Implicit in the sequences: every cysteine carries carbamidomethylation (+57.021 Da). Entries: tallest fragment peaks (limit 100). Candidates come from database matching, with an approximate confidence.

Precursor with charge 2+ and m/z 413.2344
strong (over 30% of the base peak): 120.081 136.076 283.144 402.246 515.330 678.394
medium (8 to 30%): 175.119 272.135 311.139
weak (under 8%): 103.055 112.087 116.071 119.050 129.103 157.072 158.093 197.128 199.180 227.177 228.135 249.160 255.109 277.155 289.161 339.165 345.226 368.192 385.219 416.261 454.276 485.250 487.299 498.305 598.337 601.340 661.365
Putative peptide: [Gln->pyro-Glu]-QLNAAAVR
ID confidence: 0.65
Close rivals: [Gln->pyro-Glu]-QINAAAVR, 0.25
Observed mass: 824.454 Da
Fragment annotation (first sequence): y1 +R (175.119), y3 +AV (345.226), y4 +A (416.261), y5 +A (487.299), y6 +N (601.340), b3 +[Gln->pyro-Glu]-QLN (339.165), y1-NH3 (158.093), a2 (197.128), immonium R-NH3 (112.087)

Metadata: Peptides were produced with trypsin as the protease. Mass spectrometer: Q Exactive. Fragmentation method: HCD.